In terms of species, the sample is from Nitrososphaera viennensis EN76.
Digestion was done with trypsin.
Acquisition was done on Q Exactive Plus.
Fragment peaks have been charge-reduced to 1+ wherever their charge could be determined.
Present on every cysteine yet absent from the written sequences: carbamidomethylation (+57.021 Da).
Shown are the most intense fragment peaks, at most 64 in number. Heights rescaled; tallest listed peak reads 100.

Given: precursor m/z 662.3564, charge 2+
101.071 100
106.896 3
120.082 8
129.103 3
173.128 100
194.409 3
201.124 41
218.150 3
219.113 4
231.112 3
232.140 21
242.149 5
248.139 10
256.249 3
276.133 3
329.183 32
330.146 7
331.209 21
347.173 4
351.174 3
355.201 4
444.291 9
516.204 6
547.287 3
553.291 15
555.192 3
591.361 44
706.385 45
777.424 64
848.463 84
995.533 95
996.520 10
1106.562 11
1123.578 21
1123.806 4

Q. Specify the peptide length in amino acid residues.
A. The peptide is 12 residues long.

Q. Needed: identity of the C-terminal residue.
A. Arginine (R)

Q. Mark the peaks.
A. immonium Q (101.071), immonium F (120.082), a2 (173.128), b2 (201.124), internal FA (219.113), y2 (232.140), internal LQ (242.149), internal QF-CO (248.139), internal QF (276.133), b3 (329.183), y3 (331.209), internal QFA (347.173), y4 (444.291), b5 (547.287), y10-H2O++ (553.291), y5 (591.361), y6 (706.385), y7 (777.424), y8 (848.463), y9 (995.533), y10-NH3 (1106.562), y10 (1123.578)

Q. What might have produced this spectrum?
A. SLQFAADFIVGR
Certainty: 99%

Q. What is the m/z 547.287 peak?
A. The identity of the m/z 547.287 peak is b5: the first 5 residues (SLQFA), charge 1+.

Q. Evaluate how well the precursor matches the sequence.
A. Since the calculated m/z is 662.3564, the error works out to 0.0 ppm.

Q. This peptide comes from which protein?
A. Geranylgeranyl pyrophosphate synthase (gds, A0A060HP95), residues 322 to 333.